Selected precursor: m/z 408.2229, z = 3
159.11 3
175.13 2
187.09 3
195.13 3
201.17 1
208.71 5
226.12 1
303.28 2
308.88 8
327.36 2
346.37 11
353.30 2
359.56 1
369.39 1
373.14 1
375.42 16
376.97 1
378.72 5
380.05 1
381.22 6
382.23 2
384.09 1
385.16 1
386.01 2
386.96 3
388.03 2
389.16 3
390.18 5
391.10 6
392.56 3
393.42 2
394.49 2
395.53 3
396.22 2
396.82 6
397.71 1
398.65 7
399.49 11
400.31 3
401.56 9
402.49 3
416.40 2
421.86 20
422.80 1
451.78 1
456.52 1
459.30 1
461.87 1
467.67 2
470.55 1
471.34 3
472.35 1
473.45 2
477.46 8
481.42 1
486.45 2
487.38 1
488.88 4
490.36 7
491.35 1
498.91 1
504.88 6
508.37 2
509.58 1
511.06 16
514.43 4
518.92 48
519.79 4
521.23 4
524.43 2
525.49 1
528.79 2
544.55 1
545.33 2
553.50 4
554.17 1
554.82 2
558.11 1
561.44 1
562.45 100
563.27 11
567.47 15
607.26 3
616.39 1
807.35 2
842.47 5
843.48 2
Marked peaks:
ion	m/z
y2	303.28
y5^2	308.88
y7	842.47
y7^2	421.86
y8^2	490.36
y9^2	518.92
y9^3	346.37
y10^2	562.45
y10^3	375.42
b2	187.09
b4	381.22
b6	607.26
b8	807.35
a2	159.11
b4 13C	382.23
y7 13C	843.48
What it could be:
#1 VSGHPEAEIKR, probability 0.99
Mods: none
Theoretical neutral mass: 1221.6466 Da
Bonds covered: 7 of 10
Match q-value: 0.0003
Neutral mass: 1221.647 Da

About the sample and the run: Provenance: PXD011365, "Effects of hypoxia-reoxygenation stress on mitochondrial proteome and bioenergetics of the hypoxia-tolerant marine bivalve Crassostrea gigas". Sample origin: Magallana gigas. Sample conditions: material: gill mitochondria; extract: phosphoprotein-enriched mitochondrial proteins. Digestion: trypsin. The fragmentation method was CID. MS2 resolution: low (0.5 m/z tolerance).